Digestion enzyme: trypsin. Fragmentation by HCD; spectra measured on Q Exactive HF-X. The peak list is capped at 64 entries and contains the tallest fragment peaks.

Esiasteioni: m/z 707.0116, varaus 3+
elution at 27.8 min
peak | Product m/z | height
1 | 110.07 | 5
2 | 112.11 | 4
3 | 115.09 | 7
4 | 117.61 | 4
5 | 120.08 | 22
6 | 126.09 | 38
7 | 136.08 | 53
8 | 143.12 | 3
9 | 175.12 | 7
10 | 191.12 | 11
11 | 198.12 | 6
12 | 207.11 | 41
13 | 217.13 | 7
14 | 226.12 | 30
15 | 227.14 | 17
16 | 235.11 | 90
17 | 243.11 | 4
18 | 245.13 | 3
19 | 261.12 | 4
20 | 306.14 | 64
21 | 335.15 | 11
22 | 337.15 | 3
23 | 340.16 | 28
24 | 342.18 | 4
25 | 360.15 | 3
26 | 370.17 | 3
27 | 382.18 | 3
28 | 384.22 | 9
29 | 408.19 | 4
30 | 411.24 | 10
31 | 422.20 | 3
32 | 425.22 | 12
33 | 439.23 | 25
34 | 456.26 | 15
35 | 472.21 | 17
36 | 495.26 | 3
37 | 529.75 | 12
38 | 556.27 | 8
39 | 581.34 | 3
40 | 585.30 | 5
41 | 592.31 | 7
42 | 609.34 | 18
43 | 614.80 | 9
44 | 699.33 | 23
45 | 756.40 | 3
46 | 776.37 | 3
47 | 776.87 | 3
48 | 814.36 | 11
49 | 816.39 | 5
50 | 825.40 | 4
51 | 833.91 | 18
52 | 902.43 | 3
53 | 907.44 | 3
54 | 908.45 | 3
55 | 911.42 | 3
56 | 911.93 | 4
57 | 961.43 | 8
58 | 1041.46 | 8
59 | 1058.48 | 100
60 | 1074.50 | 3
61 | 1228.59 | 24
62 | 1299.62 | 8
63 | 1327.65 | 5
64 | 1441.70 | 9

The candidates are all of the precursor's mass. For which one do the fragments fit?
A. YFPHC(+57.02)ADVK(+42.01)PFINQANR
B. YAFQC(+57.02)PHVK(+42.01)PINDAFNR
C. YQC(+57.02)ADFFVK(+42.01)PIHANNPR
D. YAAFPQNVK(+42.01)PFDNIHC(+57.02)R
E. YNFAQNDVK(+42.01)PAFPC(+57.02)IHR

Best fit: D

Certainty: confident, 99%
Fragment assignments: 175.12 [y1], 335.15 [y2], 472.21 [y3], 585.30 [y4], 699.33 [y5], 814.36 [y6], 961.43 [y7], 1058.48 [y8], 529.75 [y8^2], 1228.59 [y9], 614.80 [y9^2], 1327.65 [y10], 1441.70 [y11], 833.91 [y13^2], 907.44 [y14^2], 235.11 [b2], 306.14 [b3], 1041.46 [y8-17], 776.37 [y12-18^2], 776.87 [y12-17^2], 825.40 [y13-17^2], 207.11 [a2], 198.12 [internal PQ-28], 217.13 [internal FP-28], 226.12 [internal PQ], 243.11 [internal QN], 245.13 [internal FP], 340.16 [internal PQN], 342.18 [internal QNV], 360.15 [internal PFD], 384.22 [internal NVK(+42.01)], 439.23 [internal PQNV], 609.34 [internal PQNVK(+42.01)], 110.07 [imm(H)], 120.08 [imm(F)], 126.09 [imm(K(ac)-17)], 136.08 [imm(Y)], 143.12 [imm(K(ac))]